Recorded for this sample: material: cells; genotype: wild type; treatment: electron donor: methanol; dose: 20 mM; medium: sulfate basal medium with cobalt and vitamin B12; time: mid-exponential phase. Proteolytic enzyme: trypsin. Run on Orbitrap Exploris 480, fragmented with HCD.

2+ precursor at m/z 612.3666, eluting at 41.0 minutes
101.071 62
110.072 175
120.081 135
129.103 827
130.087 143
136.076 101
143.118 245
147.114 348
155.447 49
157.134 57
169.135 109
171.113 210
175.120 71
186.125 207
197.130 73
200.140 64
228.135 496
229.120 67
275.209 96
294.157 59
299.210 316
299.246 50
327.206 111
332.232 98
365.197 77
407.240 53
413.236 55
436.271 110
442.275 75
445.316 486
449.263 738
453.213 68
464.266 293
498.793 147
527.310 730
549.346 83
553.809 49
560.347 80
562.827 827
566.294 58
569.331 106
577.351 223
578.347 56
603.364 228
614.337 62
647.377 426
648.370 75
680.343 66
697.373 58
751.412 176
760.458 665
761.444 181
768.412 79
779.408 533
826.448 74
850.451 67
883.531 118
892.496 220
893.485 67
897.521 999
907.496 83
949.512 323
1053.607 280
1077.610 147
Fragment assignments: 897.521: y8 | 129.103: y1-18 | 562.827: y11^2 | 449.263: y8^2 | 527.310: y10^2 | 760.458: y7 | 779.408: b8 | 228.135: b3 | 445.316: y4 | 647.377: y6 | 147.114: y1 | 949.512: b10 | 299.210: a4 | 464.266: b5 | 1053.607: y10 | 143.118: a2 | 603.364: prec-18^2 | 577.351: b6 | 892.496: b9 | 171.113: b2 | 186.125: int GK | 751.412: a8 | 110.072: imm(H) | 498.793: y9^2 | 1077.610: b11 | 130.087: y1-17 | 327.206: b4 | 436.271: a5 | 332.232: y3 | 275.209: y2 | 560.347: y5 | 365.197: int AGVH | 453.213: int HLSD | 229.120: int DL | 200.140: a3 | 294.157: int GVH | 407.240: int GVHL
Best candidate: VAGVHLSDLGKK
Confidence: very high, 99%
Modified residues: none
Chemical formula: C54H94N16O16
Bonds covered: 11 of 11
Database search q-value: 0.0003
From protein: Uncharacterized protein (C3Y92_01315, A0A4P6HLI5)
Protein positions: 128-139
Termini: one end was not made by the enzyme